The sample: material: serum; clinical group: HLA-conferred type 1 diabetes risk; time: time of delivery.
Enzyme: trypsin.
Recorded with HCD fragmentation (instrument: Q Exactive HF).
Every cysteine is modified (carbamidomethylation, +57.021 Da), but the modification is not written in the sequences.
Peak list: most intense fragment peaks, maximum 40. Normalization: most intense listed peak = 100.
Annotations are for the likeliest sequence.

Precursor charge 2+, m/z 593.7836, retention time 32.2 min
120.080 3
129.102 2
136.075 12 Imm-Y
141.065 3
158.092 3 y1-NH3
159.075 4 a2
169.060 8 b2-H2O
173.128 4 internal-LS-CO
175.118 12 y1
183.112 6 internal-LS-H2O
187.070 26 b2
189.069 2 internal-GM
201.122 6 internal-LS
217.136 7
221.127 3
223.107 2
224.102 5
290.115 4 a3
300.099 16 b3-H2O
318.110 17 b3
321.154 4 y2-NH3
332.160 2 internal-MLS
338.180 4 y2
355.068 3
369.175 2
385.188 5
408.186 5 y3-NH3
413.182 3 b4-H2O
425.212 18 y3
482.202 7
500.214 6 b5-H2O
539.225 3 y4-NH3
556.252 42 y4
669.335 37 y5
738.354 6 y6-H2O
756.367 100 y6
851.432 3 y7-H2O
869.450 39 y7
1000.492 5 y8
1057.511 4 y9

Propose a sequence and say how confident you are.
EGMLSIMSYR
Confidence: very high, 99%

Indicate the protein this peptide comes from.
Complement C5 (C5, P01031), residues 1051 to 1060.

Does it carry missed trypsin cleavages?
Missed sites: 0.